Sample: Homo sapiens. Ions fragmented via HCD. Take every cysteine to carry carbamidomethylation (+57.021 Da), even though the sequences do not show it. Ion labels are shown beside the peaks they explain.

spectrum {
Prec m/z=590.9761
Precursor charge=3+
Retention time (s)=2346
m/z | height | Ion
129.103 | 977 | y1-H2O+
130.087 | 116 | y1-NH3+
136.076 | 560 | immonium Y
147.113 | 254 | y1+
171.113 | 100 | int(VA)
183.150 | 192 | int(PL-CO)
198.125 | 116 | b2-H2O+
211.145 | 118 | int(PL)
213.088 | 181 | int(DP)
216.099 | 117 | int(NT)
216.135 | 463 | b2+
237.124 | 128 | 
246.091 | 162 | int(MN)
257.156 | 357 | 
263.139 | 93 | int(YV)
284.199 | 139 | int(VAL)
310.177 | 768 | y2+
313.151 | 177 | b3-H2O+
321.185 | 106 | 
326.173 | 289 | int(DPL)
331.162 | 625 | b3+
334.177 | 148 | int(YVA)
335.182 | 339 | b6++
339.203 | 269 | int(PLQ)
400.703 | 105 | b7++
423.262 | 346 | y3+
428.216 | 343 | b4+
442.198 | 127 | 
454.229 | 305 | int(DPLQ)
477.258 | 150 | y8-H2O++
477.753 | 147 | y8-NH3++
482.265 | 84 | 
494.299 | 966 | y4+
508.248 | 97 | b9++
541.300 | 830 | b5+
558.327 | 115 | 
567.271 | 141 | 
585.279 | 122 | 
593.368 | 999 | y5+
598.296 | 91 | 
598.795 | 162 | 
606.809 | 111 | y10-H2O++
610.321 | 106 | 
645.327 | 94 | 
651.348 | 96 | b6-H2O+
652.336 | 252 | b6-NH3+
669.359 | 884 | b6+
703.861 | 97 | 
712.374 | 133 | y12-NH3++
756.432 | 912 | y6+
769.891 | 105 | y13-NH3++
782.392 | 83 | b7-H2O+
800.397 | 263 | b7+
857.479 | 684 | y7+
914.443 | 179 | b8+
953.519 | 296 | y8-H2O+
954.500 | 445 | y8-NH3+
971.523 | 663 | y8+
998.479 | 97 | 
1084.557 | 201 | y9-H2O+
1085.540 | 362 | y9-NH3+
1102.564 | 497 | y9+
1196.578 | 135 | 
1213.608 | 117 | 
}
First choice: SKDPLQMNTYVALYK, secure
PTMs: none; Theoretical neutral mass: 1769.9022 Da; Precursor error: +2.4 ppm; Cleavages seen: 13 of 14; From protein: SH3 and cysteine-rich domain-containing protein (STAC, Q99469); Taxon: Homo sapiens; Precursor neutral mass: 1769.906 Da; Order not shown by the fragments: S1-K2